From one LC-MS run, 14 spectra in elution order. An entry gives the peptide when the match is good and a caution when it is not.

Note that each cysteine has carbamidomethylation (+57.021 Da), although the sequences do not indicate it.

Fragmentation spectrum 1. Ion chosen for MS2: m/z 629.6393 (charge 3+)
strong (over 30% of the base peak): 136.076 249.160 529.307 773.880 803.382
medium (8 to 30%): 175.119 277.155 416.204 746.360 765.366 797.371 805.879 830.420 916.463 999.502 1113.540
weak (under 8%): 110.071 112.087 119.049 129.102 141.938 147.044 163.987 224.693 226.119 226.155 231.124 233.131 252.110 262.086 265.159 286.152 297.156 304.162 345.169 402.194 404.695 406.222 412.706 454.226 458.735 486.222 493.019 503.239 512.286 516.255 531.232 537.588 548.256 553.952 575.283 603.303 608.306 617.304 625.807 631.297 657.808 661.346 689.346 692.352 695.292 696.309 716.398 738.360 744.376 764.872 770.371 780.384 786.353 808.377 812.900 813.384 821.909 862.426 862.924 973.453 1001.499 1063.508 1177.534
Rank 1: YIAD[Dehydrated]KHNM[Oxidation]LGGCPKER, probability 0.90
Mods: dehydration on D4 and oxidation on M8; Backbone bonds with an ion: 13 of 15; From protein: Glutathione S-transferase class-mu 26 kDa isozyme (P08515); Protein positions: 74-89; Taxon: Schistosoma japonicum; Measured neutral mass: 1885.896 Da
Fragment annotation: 110.071: Imm-H | 112.087: Imm-R-NH3 | 136.076: Imm-Y | 175.119: y1 | 226.119: int D[Dehydrated]K | 226.155: int PK | 249.160: a2 | 252.110: int HN | 262.086: int NM[Oxidation] | 265.159: y4++ | 277.155: b2 | 286.152: y2-H2O | 297.156: int AD[Dehydrated]K | 304.162: y2 | 345.169: y5++ | 402.194: y7++ | 412.706: b7++ | 458.735: y8++ | 486.222: b8++ | 512.286: y4-NH3 | 529.307: y4 | 537.588: y14+++ | 575.283: y15+++ | 608.306: prec-CH4SO+++ | 625.807: y11-CH4SO++ | 657.808: y11++ | 689.346: y5 | 692.352: b6-H2O | 738.360: y13-CH4SO++ | 746.360: y6 | 770.371: y13++ | 773.880: y14-CH4SO++ | 786.353: y7-NH3 | 797.371: y14-NH3++ | 803.382: y7 | 805.879: y14++ | 830.420: y15-CH4SO++ | 862.426: y15++ | 862.924: y15++ isotope | 916.463: y8 | 999.502: y9-CH4SO | 1063.508: y9 | 1113.540: y10-CH4SO | 1177.534: y10

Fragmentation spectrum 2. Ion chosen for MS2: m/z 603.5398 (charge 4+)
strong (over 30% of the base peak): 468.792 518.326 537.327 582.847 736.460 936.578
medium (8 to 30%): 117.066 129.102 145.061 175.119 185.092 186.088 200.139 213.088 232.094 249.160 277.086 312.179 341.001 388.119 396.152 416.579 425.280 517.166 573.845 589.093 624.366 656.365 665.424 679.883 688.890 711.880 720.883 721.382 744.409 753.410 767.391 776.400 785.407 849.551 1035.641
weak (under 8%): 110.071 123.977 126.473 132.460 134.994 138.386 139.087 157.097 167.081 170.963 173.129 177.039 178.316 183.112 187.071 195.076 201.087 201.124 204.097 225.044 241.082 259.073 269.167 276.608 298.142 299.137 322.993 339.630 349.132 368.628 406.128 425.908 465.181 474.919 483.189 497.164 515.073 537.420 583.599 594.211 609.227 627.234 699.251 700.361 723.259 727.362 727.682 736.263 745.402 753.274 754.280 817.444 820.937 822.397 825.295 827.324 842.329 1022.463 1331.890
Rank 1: SGSPSD[Dehydrated]NSGAEEM[Oxidation]EVSLAKPKHR, probability 0.65; else SGSPS[Dehydrated]DNSGAEEM[Oxidation]EVSLAKPKHR, probability 0.15
Measured neutral mass: 2410.130 Da
Fragment annotation, taking the likeliest candidate: 110.071: Imm-H | 117.066: a2 | 145.061: b2 | 157.097: int SP-CO | 167.081: int SP-H2O | 173.129: int SL-CO | 175.119: y1 | 183.112: int SL-H2O | 185.092: int SP | 200.139: int AK | 201.087: int AE | 201.124: int SL | 204.097: a3 | 232.094: b3 | 259.073: int EM[Oxidation]-H2O | 269.167: y4++ | 277.086: int EM[Oxidation] | 312.179: y2 | 388.119: int EEM[Oxidation]-H2O | 396.152: int PSD[Dehydrated]N | 406.128: int EEM[Oxidation] | 425.280: y7++ | 468.792: y8++ | 518.326: y9++ | 537.327: y4 | 573.845: y10-H2O++ | 582.847: y10++ | 609.227: b7-H2O | 624.366: y11-CH4SO++ | 627.234: b7 | 656.365: y11++ | 665.424: y5 | 688.890: y12-CH4SO++ | 711.880: y12-H2O++ | 720.883: y12++ | 721.382: y12++ isotope | 727.362: y20+++ | 736.460: y6 | 753.274: b9-H2O | 753.410: y13-CH4SO++ | 776.400: y13-H2O++ | 785.407: y13++ | 820.937: y14++ | 825.295: b10-NH3 | 842.329: b10 | 849.551: y7 | 936.578: y8 | 1035.641: y9

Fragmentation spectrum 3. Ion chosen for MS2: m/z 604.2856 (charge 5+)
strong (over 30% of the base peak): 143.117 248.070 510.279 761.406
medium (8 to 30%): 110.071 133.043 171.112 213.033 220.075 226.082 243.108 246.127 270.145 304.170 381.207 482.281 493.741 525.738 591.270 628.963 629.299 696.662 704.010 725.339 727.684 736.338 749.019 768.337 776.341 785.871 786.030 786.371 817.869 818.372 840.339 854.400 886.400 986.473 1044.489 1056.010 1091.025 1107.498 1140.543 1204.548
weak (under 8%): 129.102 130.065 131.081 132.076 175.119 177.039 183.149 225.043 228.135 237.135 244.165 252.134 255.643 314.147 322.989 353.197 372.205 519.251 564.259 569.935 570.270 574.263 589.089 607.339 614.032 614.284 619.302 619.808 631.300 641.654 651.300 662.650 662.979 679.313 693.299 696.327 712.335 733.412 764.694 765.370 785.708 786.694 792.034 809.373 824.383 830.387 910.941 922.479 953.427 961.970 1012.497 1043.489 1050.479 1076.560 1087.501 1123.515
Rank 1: AVSCLNQASTTLHVNCSHCKRPM[Oxidation]SSR, probability 0.40
Measured neutral mass: 3016.392 Da
Fragment annotation: 110.071: Imm-H | 133.043: Imm-C(cam) | 143.117: a2 | 171.112: b2 | 175.119: y1 | 314.147: int NQA | 519.251: y8++ | 591.270: y14+++ | 628.963: y15+++ | 629.299: y15+++ isotope | 631.300: y10++ | 662.650: y16+++ | 662.979: y16+++ isotope | 696.327: y17+++ | 696.662: y17+++ isotope | 725.339: y18+++ | 736.338: y12-CH4SO++ | 749.019: y19+++ | 768.337: y12++ | 785.871: y13-CH4SO++ | 786.371: y13-CH4SO++ isotope | 817.869: y13++ | 818.372: y13++ isotope | 854.400: y14-CH4SO++ | 886.400: y14++ | 1087.501: y18++ | 1204.548: b21-NH3++

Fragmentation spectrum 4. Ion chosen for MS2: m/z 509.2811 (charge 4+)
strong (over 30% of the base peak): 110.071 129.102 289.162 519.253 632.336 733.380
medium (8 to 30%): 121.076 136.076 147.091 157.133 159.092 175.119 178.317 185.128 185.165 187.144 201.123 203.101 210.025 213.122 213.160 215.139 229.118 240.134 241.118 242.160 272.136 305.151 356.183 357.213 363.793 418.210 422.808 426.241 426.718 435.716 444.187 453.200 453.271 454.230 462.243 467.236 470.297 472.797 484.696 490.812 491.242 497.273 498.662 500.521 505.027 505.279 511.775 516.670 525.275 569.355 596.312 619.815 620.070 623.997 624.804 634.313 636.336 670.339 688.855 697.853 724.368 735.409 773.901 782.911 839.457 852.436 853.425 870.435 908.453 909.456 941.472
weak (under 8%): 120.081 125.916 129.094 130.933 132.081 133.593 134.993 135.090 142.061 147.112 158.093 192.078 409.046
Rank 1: none found
Measured neutral mass: 2033.095 Da

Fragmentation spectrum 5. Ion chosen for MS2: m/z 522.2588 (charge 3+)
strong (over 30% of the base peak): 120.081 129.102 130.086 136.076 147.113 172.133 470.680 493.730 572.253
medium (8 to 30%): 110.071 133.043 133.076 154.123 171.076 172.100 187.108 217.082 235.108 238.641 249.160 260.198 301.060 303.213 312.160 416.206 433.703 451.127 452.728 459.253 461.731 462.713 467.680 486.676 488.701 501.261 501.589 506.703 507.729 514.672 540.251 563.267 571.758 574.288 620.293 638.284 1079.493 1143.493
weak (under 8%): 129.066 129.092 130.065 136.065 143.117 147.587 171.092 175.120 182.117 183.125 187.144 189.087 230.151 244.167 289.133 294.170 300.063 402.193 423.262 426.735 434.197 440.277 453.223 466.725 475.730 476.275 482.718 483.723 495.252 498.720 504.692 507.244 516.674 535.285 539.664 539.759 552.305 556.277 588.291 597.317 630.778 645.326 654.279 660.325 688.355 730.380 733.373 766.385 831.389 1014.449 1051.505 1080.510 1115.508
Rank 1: HRVT[Dehydrated]M[Oxidation]NEFEYLK, probability 0.85
Mods: dehydration on T4 and oxidation on M5; Backbone bonds with an ion: 8 of 11; From protein: RAC-alpha serine/threonine-protein kinase (AKT1, P31749); Protein positions: 143-154; Taxon: Homo sapiens; Measured neutral mass: 1563.755 Da
Fragment annotation: 110.071: Imm-H | 120.081: Imm-F | 129.102: y1-H2O | 130.086: y1-NH3 | 136.076: Imm-Y | 147.113: y1 | 147.587: b2++ | 238.641: b4++ | 260.198: y2 | 294.170: b2 | 312.160: b5++ | 423.262: y3 | 433.703: b7++ | 459.253: b4-NH3 | 476.275: b4 | 498.720: b8-NH3++ | 552.305: y4 | 571.758: b9++

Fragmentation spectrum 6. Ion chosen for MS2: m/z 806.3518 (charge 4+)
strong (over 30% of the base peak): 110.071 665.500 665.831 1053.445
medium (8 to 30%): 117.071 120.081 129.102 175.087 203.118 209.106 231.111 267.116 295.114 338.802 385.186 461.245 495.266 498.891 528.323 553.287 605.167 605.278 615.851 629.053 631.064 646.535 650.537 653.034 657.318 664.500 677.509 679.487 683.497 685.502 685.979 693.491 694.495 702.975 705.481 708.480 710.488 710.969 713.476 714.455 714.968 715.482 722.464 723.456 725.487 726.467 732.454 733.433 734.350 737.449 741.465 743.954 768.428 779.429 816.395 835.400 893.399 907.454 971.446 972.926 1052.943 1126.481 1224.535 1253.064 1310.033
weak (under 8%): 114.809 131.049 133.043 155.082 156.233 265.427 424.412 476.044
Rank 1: M[Oxidation]FTAHNGPVFCCDWHPEDRGW[Dioxidation]LATGGR, probability 0.20; else M[Oxidation]FTAHNGPVFCCDW[Dioxidation]HPEDRGWLATGGR, probability 0.20
Measured neutral mass: 3221.378 Da
Fragment annotation, taking the likeliest candidate: 110.071: Imm-H | 120.081: Imm-F | 133.043: Imm-C(cam) | 267.116: a2 | 295.114: b2 | 461.245: y5 | 835.400: y14++ | 907.454: b9-CH4SO | 971.446: b9 | 972.926: y16++ | 1052.943: y17++ | 1053.445: y17++ isotope | 1126.481: y18++ | 1224.535: y20++ | 1253.064: y21++

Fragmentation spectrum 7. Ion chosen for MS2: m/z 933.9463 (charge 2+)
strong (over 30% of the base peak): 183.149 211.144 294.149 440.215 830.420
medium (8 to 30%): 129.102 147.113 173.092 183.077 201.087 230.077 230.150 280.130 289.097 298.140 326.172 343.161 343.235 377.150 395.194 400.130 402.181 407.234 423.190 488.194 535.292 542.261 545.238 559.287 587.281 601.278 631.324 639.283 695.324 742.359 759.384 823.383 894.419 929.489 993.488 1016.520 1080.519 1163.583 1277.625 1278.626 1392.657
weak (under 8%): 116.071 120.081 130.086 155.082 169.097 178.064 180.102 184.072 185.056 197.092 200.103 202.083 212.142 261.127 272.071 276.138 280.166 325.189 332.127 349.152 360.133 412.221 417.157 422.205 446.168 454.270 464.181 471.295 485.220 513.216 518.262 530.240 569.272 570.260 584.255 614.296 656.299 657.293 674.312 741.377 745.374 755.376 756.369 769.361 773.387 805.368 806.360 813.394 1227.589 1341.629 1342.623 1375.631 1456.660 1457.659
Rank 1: EAPLN[Deamidated]NFSVAQCQLM[Oxidation]K, probability 0.70; else EAPLNN[Deamidated]FSVAQCQLM[Oxidation]K, probability 0.30
From protein: RAC-alpha serine/threonine-protein kinase (AKT1, P31749); Protein positions: 49-64; Taxon: Homo sapiens; Measured neutral mass: 1865.878 Da
Fragment annotation, taking the likeliest candidate: 120.081: Imm-F | 129.102: y1-H2O | 130.086: y1-NH3 | 147.113: y1 | 173.092: a2 | 183.077: b2-H2O | 201.087: b2 | 230.150: y2-CH4SO | 276.138: y2-H2O | 280.130: b3-H2O | 294.149: y2 | 298.140: b3 | 326.172: int PLN[Deamidated] | 343.161: int LN[Deamidated]N | 343.235: y3-CH4SO | 349.152: int NFS | 360.133: int AQC | 402.181: int CQL | 407.234: y3 | 417.157: int QCQ | 440.215: int PLN[Deamidated]N | 464.181: int N[Deamidated]NFS | 471.295: y4-CH4SO | 488.194: int AQCQ | 518.262: y4-NH3 | 530.240: int QCQL | 535.292: y4 | 587.281: int PLN[Deamidated]NF | 614.296: y10++ | 631.324: y5-CH4SO | 674.312: int PLN[Deamidated]NFS | 695.324: y5 | 759.384: y6-CH4SO | 806.360: y6-NH3 | 823.383: y6 | 830.420: y7-CH4SO | 894.419: y7 | 929.489: y8-CH4SO | 993.488: y8 | 1016.520: y9-CH4SO | 1080.519: y9 | 1163.583: y10-CH4SO | 1227.589: y10 | 1341.629: y11 | 1342.623: y11 isotope | 1392.657: y12-CH4SO | 1456.660: y12 | 1457.659: y12 isotope

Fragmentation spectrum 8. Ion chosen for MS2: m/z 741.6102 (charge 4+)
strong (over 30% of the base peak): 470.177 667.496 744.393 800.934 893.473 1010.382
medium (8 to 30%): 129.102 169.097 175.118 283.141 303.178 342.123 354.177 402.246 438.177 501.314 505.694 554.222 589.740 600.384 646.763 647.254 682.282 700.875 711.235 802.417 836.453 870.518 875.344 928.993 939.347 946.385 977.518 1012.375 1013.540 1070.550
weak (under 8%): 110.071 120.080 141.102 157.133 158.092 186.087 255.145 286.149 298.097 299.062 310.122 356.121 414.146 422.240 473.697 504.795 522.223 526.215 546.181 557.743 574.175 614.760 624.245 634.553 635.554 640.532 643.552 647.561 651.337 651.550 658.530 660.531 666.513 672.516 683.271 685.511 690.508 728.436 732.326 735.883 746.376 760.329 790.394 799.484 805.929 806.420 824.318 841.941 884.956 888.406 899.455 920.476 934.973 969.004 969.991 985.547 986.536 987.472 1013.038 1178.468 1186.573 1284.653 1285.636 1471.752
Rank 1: [Formyl]-TM[Oxidation]HCHLDAPANAISVCRDAAQVVVAGR, probability 0.85
Mods: formylation on the N-terminus and oxidation on M2; Backbone bonds with an ion: 22 of 26; From protein: GATOR2 complex protein WDR24 (WDR24, Q96S15); Protein positions: 20-46; Taxon: Homo sapiens; Measured neutral mass: 2962.412 Da
Fragment annotation: 110.071: Imm-H | 141.102: int AP-CO | 158.092: y1-NH3 | 169.097: int AP | 175.118: y1 | 186.087: int AN | 283.141: int PAN | 286.149: y3-NH3 | 298.097: int HC | 303.178: y3 | 354.177: int APAN | 356.121: b5++ | 402.246: y4 | 414.146: b3 | 470.177: b7++ | 501.314: y5 | 505.694: b8++ | 546.181: a4 | 554.222: b9++ | 574.175: b4 | 589.740: b10++ | 600.384: y6 | 646.763: b11++ | 651.337: y12++ | 682.282: b12++ | 700.875: y13++ | 711.235: b5 | 728.436: y7 | 735.883: y14-NH3++ | 744.393: y14++ | 799.484: y8 | 800.934: y15++ | 824.318: b6 | 836.453: y16++ | 870.518: y9 | 875.344: b7-CH4SO | 884.956: y17-NH3++ | 893.473: y17++ | 920.476: y18-NH3++ | 928.993: y18++ | 939.347: b7 | 946.385: b8-CH4SO | 969.004: y19-NH3++ | 977.518: y19++ | 985.547: y10 | 1010.382: b8 | 1013.038: y20++ | 1013.540: y20++ isotope | 1070.550: y21++ | 1178.468: b10 | 1284.653: y12-NH3

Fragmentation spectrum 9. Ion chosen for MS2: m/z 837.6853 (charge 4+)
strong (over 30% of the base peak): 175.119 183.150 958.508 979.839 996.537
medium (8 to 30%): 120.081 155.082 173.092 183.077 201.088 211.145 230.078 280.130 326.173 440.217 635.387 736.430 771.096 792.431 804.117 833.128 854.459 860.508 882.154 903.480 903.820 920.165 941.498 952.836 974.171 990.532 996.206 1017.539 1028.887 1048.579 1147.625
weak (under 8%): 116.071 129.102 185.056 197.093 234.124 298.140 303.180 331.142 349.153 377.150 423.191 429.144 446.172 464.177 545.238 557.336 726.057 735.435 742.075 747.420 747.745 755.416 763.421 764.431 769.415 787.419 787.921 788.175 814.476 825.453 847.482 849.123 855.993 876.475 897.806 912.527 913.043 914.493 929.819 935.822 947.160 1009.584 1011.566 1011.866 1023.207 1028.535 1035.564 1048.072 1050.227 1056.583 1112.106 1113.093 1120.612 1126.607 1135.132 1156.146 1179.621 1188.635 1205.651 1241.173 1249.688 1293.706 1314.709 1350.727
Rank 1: EAPLNNFSVAQ[Deamidated]CQLM[Oxidation]KTERPRPNTFIIR, probability 0.20; else EAPLNNFSVAQCQLM[Oxidation]KTERPRPNTFIIR selected as M+1, probability 0.20; else EAPLNNFSVAQCQ[Deamidated]LM[Oxidation]KTERPRPNTFIIR, probability 0.20; else EAPLN[Deamidated]NFSVAQCQLM[Oxidation]KTERPRPNTFIIR, probability 0.10
Measured neutral mass: 3346.712 Da
Fragment annotation, taking the likeliest candidate: 120.081: Imm-F | 173.092: a2 | 175.119: y1 | 183.077: b2-H2O | 201.088: b2 | 280.130: b3-H2O | 298.140: b3 | 331.142: int NFS-H2O | 349.153: int NFS | 557.336: y9++ | 635.387: y10++ | 726.057: y17+++ | 814.476: y13++ | 860.508: y7 | 903.820: y22+++ | 979.839: y24+++ | 1017.539: y25+++ | 1179.621: y19-H2O++ | 1188.635: y19++

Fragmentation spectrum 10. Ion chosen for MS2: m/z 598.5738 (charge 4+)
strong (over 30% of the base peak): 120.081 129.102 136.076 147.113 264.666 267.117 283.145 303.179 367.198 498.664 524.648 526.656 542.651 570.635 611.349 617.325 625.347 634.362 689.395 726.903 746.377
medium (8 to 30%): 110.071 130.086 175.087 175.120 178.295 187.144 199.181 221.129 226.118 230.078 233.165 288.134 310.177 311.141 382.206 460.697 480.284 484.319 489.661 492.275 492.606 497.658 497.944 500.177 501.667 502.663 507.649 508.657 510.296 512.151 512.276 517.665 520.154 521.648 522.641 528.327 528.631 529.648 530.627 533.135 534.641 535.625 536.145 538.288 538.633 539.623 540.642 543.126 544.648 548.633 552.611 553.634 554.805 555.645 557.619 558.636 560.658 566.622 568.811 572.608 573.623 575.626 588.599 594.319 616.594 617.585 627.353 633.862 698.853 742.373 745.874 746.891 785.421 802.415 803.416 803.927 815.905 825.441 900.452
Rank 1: TW[Oxidation]RPRYFLLKNDGTFIGYK, probability 0.55; else TWRP[Oxidation]RYFLLKNDGTFIGYK, probability 0.15
Measured neutral mass: 2390.266 Da
Fragment annotation, taking the likeliest candidate: 120.081: Imm-F | 129.102: y1-H2O | 130.086: y1-NH3 | 136.076: Imm-Y | 147.113: y1 | 310.177: y2 | 367.198: y3 | 480.284: y4 | 497.944: b11+++ | 568.811: b8++ | 594.319: prec-NH3++++ | 625.347: b9++ | 627.353: y5 | 689.395: b10++ | 785.421: y7 | 803.927: b12++ | 900.452: y8

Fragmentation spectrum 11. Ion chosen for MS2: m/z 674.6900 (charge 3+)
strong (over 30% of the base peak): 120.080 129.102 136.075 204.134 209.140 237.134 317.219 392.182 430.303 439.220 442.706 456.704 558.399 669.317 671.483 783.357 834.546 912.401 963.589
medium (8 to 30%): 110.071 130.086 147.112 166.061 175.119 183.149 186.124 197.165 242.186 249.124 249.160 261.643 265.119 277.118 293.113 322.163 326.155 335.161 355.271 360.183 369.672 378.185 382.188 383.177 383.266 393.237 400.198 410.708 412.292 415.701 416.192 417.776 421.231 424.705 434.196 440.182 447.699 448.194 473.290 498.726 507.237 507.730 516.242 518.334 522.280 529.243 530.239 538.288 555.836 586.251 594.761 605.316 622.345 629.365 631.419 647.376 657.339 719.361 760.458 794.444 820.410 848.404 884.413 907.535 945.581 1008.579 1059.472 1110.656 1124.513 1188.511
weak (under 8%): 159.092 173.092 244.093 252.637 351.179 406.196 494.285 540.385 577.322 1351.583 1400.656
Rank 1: [Formyl]-HRVTM[Oxidation]NEFEYLKLLGK, probability 0.85
Mods: formylation on the N-terminus and oxidation on M5; Backbone bonds with an ion: 15 of 15; From protein: RAC-alpha serine/threonine-protein kinase (AKT1, P31749); Protein positions: 143-158; Taxon: Homo sapiens; Measured neutral mass: 2021.048 Da
Fragment annotation: 110.071: Imm-H | 120.080: Imm-F | 129.102: y1-H2O | 130.086: y1-NH3 | 136.075: Imm-Y | 147.112: y1 | 166.061: b1 | 186.124: y2-H2O | 204.134: y2 | 242.186: int LK | 244.093: int NE | 249.124: int EF-CO | 252.637: b4-H2O++ | 261.643: b4++ | 265.119: int EY-CO | 277.118: int EF | 293.113: int EY | 317.219: y3 | 322.163: b2 | 326.155: b5-H2O++ | 335.161: b5++ | 355.271: int LKL | 383.177: b6-H2O++ | 392.182: b6++ | 393.237: a3 | 406.196: int EYL | 412.292: y4-H2O | 417.776: y7++ | 421.231: b3 | 430.303: y4 | 440.182: int FEY | 447.699: b7-H2O++ | 448.194: b7-NH3++ | 456.704: b7++ | 473.290: y8-H2O++ | 494.285: a4 | 518.334: int YLKL | 522.280: b4 | 530.239: b8++ | 555.836: y9++ | 558.399: y5 | 586.251: b9-NH3++ | 594.761: b9++ | 605.316: b5-CH4SO | 669.317: b5 | 671.483: y6 | 719.361: b6-CH4SO | 783.357: b6 | 834.546: y7 | 848.404: b7-CH4SO | 912.401: b7 | 945.581: y8-H2O | 963.589: y8 | 1059.472: b8 | 1110.656: y9 | 1124.513: b9-CH4SO | 1188.511: b9 | 1351.583: b10 | 1400.656: b11-CH4SO

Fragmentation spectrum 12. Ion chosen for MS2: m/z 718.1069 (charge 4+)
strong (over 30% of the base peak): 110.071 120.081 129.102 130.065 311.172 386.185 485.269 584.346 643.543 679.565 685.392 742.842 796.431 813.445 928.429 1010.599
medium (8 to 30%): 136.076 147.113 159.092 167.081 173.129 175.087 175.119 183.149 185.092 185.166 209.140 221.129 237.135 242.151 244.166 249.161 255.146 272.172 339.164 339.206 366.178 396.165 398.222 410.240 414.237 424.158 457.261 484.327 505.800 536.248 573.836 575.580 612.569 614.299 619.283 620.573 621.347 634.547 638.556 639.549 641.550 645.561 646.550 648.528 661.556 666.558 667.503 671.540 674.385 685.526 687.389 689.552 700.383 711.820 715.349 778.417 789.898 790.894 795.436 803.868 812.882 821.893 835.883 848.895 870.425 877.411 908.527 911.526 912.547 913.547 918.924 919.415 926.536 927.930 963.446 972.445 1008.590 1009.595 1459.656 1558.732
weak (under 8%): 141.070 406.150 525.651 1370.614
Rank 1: TFHVETPEEREEWTTAIQTVAD[Dehydrated]GLK, probability 0.85
Mods: dehydration on D22; Backbone bonds with an ion: 12 of 24; From protein: RAC-alpha serine/threonine-protein kinase (AKT1, P31749); Protein positions: 87-111; Taxon: Homo sapiens; Measured neutral mass: 2868.398 Da
Fragment annotation: 110.071: Imm-H | 120.081: Imm-F | 129.102: y1-H2O | 147.113: y1 | 159.092: Imm-W | 209.140: int HV-CO | 221.129: a2 | 237.135: int HV | 242.151: int IQ | 366.178: int HVE | 386.185: b3 | 398.222: y8-H2O++ | 414.237: y4 | 485.269: y5 | 584.346: y6 | 614.299: b5 | 685.392: y7 | 715.349: b6 | 742.842: b12++ | 795.436: y8-H2O | 796.431: y8-NH3 | 813.445: y8 | 835.883: b13++ | 877.411: b14-H2O++ | 908.527: y9-H2O | 926.536: y9 | 927.930: b15-H2O++ | 928.429: b15-NH3++ | 963.446: b16-H2O++ | 972.445: b16++

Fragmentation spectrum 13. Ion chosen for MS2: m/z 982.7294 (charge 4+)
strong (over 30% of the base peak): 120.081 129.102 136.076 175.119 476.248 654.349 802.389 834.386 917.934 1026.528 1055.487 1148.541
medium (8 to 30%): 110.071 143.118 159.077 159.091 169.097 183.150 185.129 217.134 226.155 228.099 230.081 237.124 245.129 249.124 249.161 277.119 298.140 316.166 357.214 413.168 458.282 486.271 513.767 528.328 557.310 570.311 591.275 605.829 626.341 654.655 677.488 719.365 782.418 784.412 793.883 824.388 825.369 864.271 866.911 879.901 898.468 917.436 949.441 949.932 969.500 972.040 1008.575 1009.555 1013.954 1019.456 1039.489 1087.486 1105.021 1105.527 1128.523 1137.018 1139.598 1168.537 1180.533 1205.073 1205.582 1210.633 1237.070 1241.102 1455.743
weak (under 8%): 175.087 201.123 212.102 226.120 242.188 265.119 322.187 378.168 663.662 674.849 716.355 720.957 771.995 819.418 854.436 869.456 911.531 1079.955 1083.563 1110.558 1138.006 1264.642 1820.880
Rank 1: KLDPAEPFAGLASSALSVFETEPGGGGMRW[Dioxidation]FVDTAER, probability 0.75; else KLDPAEPFAGLASSALSVFETEPGGGGM[Dioxidation]RWFVDTAER, probability 0.10
From protein: GATOR2 complex protein WDR24 (WDR24, Q96S15); Protein positions: 382-418; Taxon: Homo sapiens; Measured neutral mass: 3926.888 Da
Fragment annotation, taking the likeliest candidate: 120.081: Imm-F | 159.077: int AS | 159.091: Imm-W | 169.097: int PA | 175.119: y1 | 185.129: int LA | 201.123: int LS | 212.102: int PGG | 217.134: int PF-CO | 242.188: b2 | 245.129: int PF | 249.124: int FE-CO | 277.119: int FE | 298.140: int PAE | 316.166: int PFA | 357.214: b3 | 378.168: int FET | 413.168: int DPAE | 476.248: y4 | 486.271: int PFAGL | 513.767: b10++ | 557.310: int PFAGLA | 570.311: b11++ | 591.275: y5 | 605.829: b12++ | 654.349: b6 | 719.365: b15-H2O++ | 834.386: y15++ | 869.456: b18-NH3++ | 898.468: b8 | 949.441: y17++ | 969.500: b9 | 1013.954: y18++ | 1026.528: b10 | 1055.487: y8 | 1087.486: y19++ | 1137.018: y20++ | 1180.533: y21++ | 1237.070: y22++ | 1455.743: b15

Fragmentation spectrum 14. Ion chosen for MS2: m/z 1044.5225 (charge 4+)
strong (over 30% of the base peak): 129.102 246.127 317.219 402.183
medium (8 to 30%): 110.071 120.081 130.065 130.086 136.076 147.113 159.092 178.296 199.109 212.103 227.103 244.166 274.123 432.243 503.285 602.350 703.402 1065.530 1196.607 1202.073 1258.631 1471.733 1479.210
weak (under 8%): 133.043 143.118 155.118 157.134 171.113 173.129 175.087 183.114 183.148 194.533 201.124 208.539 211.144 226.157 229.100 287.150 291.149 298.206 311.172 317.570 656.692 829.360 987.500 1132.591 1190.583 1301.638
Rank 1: CLQWTTVIERTFHVETPEEREEWTTAIQTVADGLK selected as M+1, probability 0.85
Mods: only the fixed ones; Backbone bonds with an ion: 10 of 34; From protein: RAC-alpha serine/threonine-protein kinase (AKT1, P31749); Protein positions: 77-111; Taxon: Homo sapiens; Measured neutral mass: 4174.061 Da (M+1 peak)
Fragment annotation: 110.071: Imm-H | 120.081: Imm-F | 129.102: y1-H2O | 130.086: y1-NH3 | 133.043: a1 | 143.118: int VA-CO | 147.113: y1 | 159.092: Imm-W | 171.113: int VA | 173.129: int TV-CO | 183.114: int TV-H2O | 199.109: int TP | 201.124: int TV | 227.103: int PE | 246.127: a2 | 274.123: b2 | 317.219: y3 | 402.183: b3 | 432.243: y4 | 503.285: y5 | 602.350: y6 | 703.402: y7 | 1202.073: y21++ | 1479.210: b23++

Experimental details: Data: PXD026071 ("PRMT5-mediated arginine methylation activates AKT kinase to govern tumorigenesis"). The specimen is from Homo sapiens. Conditions of this sample: strain: HEK293T; material: cells; genotype: HA-AKT1 overexpression; time: 48 h post transfection; extract: HA immunoprecipitation, AKT1 gel band. Enzymatic digestion was performed using trypsin. Tandem mass spectra were obtained on Orbitrap Fusion Lumos by means of HCD fragmentation.